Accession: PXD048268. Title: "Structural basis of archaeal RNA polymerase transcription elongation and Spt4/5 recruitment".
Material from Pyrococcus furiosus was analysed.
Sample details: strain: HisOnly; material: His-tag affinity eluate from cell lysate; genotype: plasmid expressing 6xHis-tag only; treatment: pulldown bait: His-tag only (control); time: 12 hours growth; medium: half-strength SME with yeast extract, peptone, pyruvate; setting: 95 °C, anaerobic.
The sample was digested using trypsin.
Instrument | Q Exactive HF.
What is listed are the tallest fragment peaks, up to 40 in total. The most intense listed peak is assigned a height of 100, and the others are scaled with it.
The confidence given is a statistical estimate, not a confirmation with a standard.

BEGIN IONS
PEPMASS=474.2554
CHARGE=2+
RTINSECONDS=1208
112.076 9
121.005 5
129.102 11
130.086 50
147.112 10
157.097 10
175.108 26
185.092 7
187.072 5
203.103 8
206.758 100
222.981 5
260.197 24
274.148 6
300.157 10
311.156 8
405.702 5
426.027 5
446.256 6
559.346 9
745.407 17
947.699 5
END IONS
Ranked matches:
1. TTGEIGEIK (confidence 99%)
PTMs: none; Formula: C40H70N10O16; Precursor mass error: -0.9 ppm; Matched intensity: 54%; Cleavages seen: 5 of 8; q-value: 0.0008; Protein's organism: Pyrococcus furiosus; Neutral mass: 946.496 Da
Fragment matches: 129.102 y1-H2O; 130.086 y1-NH3; 147.112 y1; 175.108 a2; 185.092 b2-H2O; 187.072 int GE; 203.103 b2; 260.197 y2; 300.157 int GEI; 446.256 y4; 559.346 y5; 745.407 y7